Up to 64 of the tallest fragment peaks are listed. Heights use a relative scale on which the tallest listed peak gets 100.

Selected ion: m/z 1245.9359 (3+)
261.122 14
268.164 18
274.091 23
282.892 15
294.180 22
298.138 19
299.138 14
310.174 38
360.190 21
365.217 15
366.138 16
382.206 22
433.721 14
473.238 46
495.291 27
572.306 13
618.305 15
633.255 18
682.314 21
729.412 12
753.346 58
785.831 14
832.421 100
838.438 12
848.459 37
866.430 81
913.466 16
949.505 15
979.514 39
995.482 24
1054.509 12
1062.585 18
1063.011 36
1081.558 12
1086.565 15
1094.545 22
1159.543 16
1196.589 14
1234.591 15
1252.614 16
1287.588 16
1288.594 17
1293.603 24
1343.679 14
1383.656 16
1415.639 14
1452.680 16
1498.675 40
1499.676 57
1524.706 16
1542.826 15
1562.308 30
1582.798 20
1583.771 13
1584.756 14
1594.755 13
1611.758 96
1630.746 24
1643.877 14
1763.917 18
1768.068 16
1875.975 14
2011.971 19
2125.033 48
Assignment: HLDSSAAAIIDSAMDIPGLNLSQQEYYPYVYYK
Conf.: firm
Molecular formula: C170H251N39O54S; Intensity explained: 65%; Cleavages seen: 17 of 32; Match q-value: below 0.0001; Organism: Sparus aurata; Neutral mass: 3734.786 Da; Order taken from the database: H1-A7, S12-A13, P17-L21, S22-Q23, E25-Y26, P28-Y29, Y32-K33
Fragment matches:
832.421: y6
1611.758: b16
866.430: b9
753.346: b8
1499.676: b15 isotope
2125.033: y17
473.238: y3
1498.675: b15
979.514: b10
310.174: y2
1063.011: y17 2+
495.291: PGLNL internal
995.482: y7
1630.746: y12
382.206: PGLN internal
1094.545: b11
360.190: PYV internal
682.314: b7
268.164: IPG internal
1288.594: y9 isotope
1452.680: b27 2+
1287.588: y9
1383.656: b14
1252.614: b13
1234.591: b13-H2O
433.721: b9 2+
1415.639: y10
261.122: YP internal
572.306: y4
1583.771: a16
838.438: a9
1054.509: y17-NH3 2+

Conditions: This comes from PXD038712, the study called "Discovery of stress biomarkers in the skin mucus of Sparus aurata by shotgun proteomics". The sample was taken from Sparus aurata. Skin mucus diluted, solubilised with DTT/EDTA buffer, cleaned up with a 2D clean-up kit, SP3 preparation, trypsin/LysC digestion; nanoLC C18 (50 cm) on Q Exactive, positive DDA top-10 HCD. Sample details: material: skin mucus; treatment: hypoxia. The digest was prepared with trypsin. The peptides were measured on Q Exactive.